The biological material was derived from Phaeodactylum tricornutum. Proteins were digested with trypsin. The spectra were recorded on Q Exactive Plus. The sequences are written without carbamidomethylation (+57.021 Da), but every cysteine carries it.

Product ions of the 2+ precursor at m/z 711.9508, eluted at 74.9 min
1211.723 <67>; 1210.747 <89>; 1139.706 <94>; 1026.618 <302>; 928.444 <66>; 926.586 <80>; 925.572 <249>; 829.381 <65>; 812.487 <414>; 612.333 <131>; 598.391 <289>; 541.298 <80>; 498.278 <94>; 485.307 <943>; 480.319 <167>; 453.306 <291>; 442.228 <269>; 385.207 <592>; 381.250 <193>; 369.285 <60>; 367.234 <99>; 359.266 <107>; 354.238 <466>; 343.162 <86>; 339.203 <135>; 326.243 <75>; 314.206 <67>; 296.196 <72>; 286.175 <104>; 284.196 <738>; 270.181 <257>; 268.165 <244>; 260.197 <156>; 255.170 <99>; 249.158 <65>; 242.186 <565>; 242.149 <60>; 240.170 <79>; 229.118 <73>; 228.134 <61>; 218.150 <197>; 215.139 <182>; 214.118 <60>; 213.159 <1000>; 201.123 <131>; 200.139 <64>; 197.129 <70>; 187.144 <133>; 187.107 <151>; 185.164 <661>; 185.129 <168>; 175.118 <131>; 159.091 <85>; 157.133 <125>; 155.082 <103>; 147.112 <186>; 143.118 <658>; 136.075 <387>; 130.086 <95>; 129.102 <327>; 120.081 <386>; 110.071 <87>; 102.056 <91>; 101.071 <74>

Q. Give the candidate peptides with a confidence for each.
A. {"VLALTLVDLPGIAK": "very high, 99%"}

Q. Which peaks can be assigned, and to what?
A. y1-H2O (129.102), y1-NH3 (130.086), y1 (147.112), internal-PG (155.082), internal-LA-CO (157.133), internal-LA (185.129), a2 (185.164), internal-LT-CO (187.144), internal-LT-H2O (197.129), y2-H2O (200.139), y2-NH3 (201.123), b2 (213.159), internal-LT (215.139), y2 (218.150), internal-DL (229.118), internal-GIA (242.149), internal-LPG (268.165), b3 (284.196), internal-ALT (286.175), y3-NH3 (314.206), internal-PGIA (339.203), internal-LPGI (381.250), b5-H2O (480.319), y5 (485.307), y6 (598.391), y8 (812.487), y9 (925.572), y10 (1026.618), y11 (1139.706), y12 (1210.747)